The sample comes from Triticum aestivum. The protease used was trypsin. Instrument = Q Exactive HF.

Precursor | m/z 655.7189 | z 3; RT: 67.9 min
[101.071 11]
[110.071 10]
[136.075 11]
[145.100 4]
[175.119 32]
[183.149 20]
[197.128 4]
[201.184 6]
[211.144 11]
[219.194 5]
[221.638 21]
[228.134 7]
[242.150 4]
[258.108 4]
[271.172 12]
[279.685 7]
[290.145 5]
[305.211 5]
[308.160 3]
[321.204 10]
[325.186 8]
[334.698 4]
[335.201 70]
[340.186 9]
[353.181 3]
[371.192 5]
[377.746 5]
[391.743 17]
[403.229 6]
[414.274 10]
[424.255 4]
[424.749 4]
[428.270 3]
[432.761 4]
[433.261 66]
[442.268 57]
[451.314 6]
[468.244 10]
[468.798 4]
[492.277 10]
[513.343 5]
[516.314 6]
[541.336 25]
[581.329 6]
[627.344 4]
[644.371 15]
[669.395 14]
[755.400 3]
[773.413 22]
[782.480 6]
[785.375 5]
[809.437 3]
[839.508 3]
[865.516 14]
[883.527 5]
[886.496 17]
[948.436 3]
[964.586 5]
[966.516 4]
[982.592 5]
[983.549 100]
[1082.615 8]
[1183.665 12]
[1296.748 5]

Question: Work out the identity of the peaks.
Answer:
imm(Q) 101.071
imm(H) 110.071
y(1) 175.119
int PL-28 183.149
int VP 197.128
int PL 211.144
b(1)^2 221.638
int VQ 228.134
int QL 242.150
int EQ 258.108
b(2)^2 271.172
y(2) 290.145
tag ion 305.211
b(3)^2 335.201
int PLE 340.186
int LEQ-18 353.181
int LEQ 371.192
b(4)^2 391.743
y(3) 403.229
a(1) 414.274
b(5)-18^2 433.261
b(1) 442.268
int PLEQ 468.244
y(8)^2 492.277
a(2) 513.343
y(4) 516.314
b(2) 541.336
int PLEQL 581.329
y(5)-17 627.344
y(5) 644.371
b(3) 669.395
y(6)-18 755.400
y(6) 773.413
b(4) 782.480
b(5)-18 865.516
b(5) 883.527
y(7) 886.496
b(6)-18 964.586
y(8)-17 966.516
b(6) 982.592
y(8) 983.549
y(9) 1082.615
y(10) 1183.665
y(11) 1296.748

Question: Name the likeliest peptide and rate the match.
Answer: (itraq8)-HVQLTVPLEQLIDR 0.99

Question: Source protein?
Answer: Glutaredoxin domain-containing protein (A0A3B6KGG9), residues 281 to 294; the same sequence is also encoded elsewhere (other genes: 2).

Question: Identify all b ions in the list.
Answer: b1, b2, b3, b4, b5 and b6.